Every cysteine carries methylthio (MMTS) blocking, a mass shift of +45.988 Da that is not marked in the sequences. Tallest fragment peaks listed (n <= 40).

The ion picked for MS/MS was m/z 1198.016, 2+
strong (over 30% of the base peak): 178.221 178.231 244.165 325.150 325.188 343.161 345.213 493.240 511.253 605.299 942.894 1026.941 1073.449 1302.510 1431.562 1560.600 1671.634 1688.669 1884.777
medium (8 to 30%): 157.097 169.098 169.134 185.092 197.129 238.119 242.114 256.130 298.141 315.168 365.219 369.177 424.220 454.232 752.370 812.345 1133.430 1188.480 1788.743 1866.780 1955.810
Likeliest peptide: SPGTPAPVQEENDCTAFMETPK (very high, 99%)
PTMs: only the fixed ones | Chemical formula: C100H155N25O37S3 | Theoretical neutral mass: 2394.0178 Da | Share of listed intensity explained: 86% | Residues whose order the peaks leave open: S1-P2, P7-V8, C14-A16, M18-E19, P21-K22
Fragment annotation:
244.165 → y2+
345.213 → y3+
605.299 → y5+
752.370 → y6+
1073.449 → y9+
1188.480 → y10+
1302.510 → y11+
1431.562 → y12+
1560.600 → y13+
1688.669 → y14+
1884.777 → y16+
942.894 → y16++
1955.810 → y17+
1026.941 → y18++
185.092 → b2+
242.114 → b3+
343.161 → b4+
511.253 → b6+
1671.634 → y14-NH3+
1866.780 → y16-H2O+
325.150 → b4-H2O+
493.240 → b6-H2O+
157.097 → a2+
315.168 → a4+
169.098 → internal PA
169.134 → internal PV-CO
197.129 → internal PV
238.119 → internal PGT-H2O
256.130 → internal PGT
325.188 → internal PVQ
365.219 → internal PAPV
424.220 → internal PGTPA
454.232 → internal PVQE

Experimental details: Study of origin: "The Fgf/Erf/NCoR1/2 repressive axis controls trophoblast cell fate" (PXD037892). The sample comes from Mus musculus. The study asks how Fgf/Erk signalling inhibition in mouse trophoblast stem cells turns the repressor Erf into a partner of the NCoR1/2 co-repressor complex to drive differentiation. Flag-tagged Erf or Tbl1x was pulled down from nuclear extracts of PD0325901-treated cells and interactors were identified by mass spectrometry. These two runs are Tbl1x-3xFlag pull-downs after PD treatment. Experimental condition: strain: TSGFP trophoblast stem cell line; material: trophoblast stem cells; genotype: Tbl1x-3xFlag overexpression; treatment: PD0325901; dose: 3 µM; extract: anti-FLAG co-immunoprecipitation of nuclear extract, on-bead digest; method: Orbitrap Fusion Lumos. Enzyme: trypsin. Fragmentation method: HCD.